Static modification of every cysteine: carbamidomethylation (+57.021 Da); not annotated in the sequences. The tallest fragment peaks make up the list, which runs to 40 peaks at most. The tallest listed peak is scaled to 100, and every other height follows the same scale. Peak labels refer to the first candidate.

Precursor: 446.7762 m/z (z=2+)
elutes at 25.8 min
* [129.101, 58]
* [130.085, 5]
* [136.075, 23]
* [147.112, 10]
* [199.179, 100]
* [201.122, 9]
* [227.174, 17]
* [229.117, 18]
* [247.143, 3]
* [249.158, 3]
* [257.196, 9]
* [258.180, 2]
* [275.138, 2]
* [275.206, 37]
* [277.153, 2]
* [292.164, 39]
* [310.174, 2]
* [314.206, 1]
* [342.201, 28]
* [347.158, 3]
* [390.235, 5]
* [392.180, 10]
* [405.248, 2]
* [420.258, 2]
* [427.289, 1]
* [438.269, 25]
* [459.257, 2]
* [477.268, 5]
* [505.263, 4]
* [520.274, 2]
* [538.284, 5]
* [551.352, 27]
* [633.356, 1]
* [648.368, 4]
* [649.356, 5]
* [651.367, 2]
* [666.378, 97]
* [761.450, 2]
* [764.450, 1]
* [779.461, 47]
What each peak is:
129.10	y1-H2O
130.09	y1-NH3
136.08	imm. Y
147.11	y1
199.18	a2
201.12	LD-CO internal
227.17	b2
229.12	LD internal
249.16	LY-CO internal
257.20	y2-H2O
258.18	y2-NH3
275.21	y2
277.15	LY internal
292.16	YK internal
314.21	a3
342.20	b3
390.24	y6 2+
392.18	DLY internal
405.25	LYK internal
420.26	y3-H2O
438.27	y3
505.26	LDLY internal
520.27	DLYK internal
551.35	y4
648.37	y5-H2O
649.36	y5-NH3
666.38	y5
761.45	y6-H2O
779.46	y6
Peptide: LLDLYKK - 0.99
Modifications: none
Formula: C43H73N9O11
Mass error: -5.7 ppm
Cleavages seen: 6 of 6
Protein's organism: Flavobacterium johnsoniae
Order taken from the database: none

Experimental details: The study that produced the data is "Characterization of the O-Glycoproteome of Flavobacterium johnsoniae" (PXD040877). Sampled organism(s): Flavobacterium johnsoniae UW101. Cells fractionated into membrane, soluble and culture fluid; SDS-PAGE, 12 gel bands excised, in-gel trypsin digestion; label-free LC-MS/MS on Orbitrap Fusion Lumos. Experimental condition: strain: UW101; material: soluble fraction; extract: SDS-PAGE gel bands, trypsin digest. Proteins were cut into peptides with trypsin. Which instrument? Orbitrap Fusion Lumos.